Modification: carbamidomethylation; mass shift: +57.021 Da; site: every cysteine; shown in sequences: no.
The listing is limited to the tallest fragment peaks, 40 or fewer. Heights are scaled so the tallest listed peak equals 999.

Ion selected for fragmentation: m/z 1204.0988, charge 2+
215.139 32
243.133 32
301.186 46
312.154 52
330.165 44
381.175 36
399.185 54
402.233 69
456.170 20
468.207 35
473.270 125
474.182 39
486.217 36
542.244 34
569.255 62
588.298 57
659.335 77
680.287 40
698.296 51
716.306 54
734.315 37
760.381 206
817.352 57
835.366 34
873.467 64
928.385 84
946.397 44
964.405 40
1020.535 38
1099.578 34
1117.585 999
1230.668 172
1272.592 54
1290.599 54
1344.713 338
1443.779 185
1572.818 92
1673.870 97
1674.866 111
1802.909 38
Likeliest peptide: ELSSSTETEINLPFITADASGPK
Confidence in the match: highly likely
Modifications: none; Mass error: +1.2 ppm; Share of listed intensity explained: 29%; Backbone bonds with an ion: 7 of 22; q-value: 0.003
Annotated peaks: 215.139 a2 | 243.133 b2 | 301.186 y3 | 312.154 b3-H2O | 330.165 b3 | 399.185 b4-H2O | 486.217 b5-H2O | 716.306 b7-H2O | 734.315 b7 | 817.352 b8-H2O | 835.366 b8 | 946.397 b9-H2O | 964.405 b9 | 1443.779 y14 | 1572.818 y15 | 1673.870 y16 | 1674.866 y16 M+1 | 1802.909 y17

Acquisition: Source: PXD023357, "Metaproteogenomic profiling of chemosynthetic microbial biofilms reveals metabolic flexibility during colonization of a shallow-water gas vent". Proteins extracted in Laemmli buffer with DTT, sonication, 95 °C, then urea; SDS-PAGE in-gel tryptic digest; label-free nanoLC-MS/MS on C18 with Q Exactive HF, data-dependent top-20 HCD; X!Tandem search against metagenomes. The sample: organism: microbial mat metagenome (Epsilon- and Gammaproteobacteria); material: filamentous microbial biofilm; setting: shallow-water marine gas vent, about 3 m depth; extract: total protein, Laemmli buffer and urea, in-gel trypsin digest; method: label-free nanoLC-MS/MS, C18, Q Exactive HF, data-dependent acquisition. Protease for the digest: trypsin.